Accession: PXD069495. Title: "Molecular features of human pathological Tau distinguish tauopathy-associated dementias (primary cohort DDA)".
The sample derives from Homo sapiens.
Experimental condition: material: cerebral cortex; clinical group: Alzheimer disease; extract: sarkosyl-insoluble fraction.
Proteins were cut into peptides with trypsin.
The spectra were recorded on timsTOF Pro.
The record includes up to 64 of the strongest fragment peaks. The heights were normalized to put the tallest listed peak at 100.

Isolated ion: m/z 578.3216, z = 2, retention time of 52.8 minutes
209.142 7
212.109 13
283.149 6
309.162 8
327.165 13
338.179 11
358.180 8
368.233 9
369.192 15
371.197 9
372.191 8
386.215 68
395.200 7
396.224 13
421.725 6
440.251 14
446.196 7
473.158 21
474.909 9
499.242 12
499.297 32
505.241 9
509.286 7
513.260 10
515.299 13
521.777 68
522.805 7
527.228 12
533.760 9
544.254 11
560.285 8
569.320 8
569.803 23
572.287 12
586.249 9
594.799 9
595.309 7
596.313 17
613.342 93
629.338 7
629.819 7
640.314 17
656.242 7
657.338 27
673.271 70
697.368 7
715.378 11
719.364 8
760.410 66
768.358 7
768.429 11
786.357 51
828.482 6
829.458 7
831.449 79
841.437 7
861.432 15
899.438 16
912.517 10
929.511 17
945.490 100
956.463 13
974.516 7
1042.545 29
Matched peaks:
- y3, 386.22
- y4, 499.30
- y5, 613.34
- y6, 760.41
- y7, 831.45
- y8, 945.49
- y9, 1042.55
- y9^2, 521.78
- b4, 396.22
- b6, 657.34
- y3-NH3, 369.19
- y5-NH3, 596.31
- y6-NH3^2, 372.19
- y9-NH3^2, 513.26
- b6-NH3, 640.31
- a6, 629.34
- precursor-NH3^2, 569.80
- int PNAFN, 544.25
Rank 1: LPNAFNIPNR
Est. probability: 0.99
Other possibilities: none found
PTMs: none
Precursor mass error: +7.8 ppm
Explained intensity: 56%
Protein match: DmX-like protein 2 (DMXL2, Q8TDJ6)
Residues: 3022-3031
Observed mass: 1154.629 Da
Peptide ends: one end was not made by the enzyme
Residues whose order the peaks leave open: P8-R10